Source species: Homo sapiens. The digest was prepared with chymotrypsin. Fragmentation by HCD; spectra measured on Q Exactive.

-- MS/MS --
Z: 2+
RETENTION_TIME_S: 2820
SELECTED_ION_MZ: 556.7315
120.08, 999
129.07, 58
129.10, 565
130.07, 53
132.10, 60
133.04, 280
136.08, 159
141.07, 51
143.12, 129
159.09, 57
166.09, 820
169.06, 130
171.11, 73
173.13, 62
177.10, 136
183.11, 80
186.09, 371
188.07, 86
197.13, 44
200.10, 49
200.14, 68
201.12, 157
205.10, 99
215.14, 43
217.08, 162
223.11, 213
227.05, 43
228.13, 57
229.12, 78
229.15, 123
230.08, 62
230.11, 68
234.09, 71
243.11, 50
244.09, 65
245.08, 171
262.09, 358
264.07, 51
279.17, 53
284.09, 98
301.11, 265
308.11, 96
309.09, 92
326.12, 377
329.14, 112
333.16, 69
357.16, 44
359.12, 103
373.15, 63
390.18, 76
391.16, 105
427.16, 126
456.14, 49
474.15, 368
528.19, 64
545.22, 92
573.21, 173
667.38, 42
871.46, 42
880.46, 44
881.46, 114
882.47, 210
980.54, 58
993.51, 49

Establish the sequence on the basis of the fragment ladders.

The 2+ precursor at m/z 556.7315 corresponds to a neutral mass of 1111.448 Da.

Here is the y series, read from the C-terminus and starting from water plus a proton (19.018):
y1 166.09: +147.07 = F
y2 326.12: +160.03 = C(+57.02)
y3 427.16: +101.04 = T
Gap between the last y ion and the whole peptide (MH+): 685.30 = an open gap

b ions read from the N-terminal end; the starting point is a proton (1.007):
b2 245.08: +244.07 = a gap that could be D + E, or M(+15.99) + P
b3 359.12: +114.04 = N
b4 474.15: +115.03 = D
b5 573.21: +99.06 = V

Across the two ladders, b 573.21 to the complement of y 427.16: 113.09 = L/I

These steps get as far as [gap 244.07]NDVLTC(cam)F, leaving the gaps open. Any L could be I.

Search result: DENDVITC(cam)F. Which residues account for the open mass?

DE weighs 244.070, for the gap of 244.07.
Peptide mass: 1111.449 Da (calculated).

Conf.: almost certain
Interpreted peaks:
* 166.09 = y1
* 326.12 = y2
* 427.16 = y3
* 245.08 = b2
* 359.12 = b3
* 474.15 = b4
* 573.21 = b5
* 308.11 = y2-H2O
* 456.14 = b4-H2O
* 217.08 = a2
* 545.22 = a5
* 329.14 = internal NDV
* 120.08 = imm. F
* 133.04 = imm. C(cam)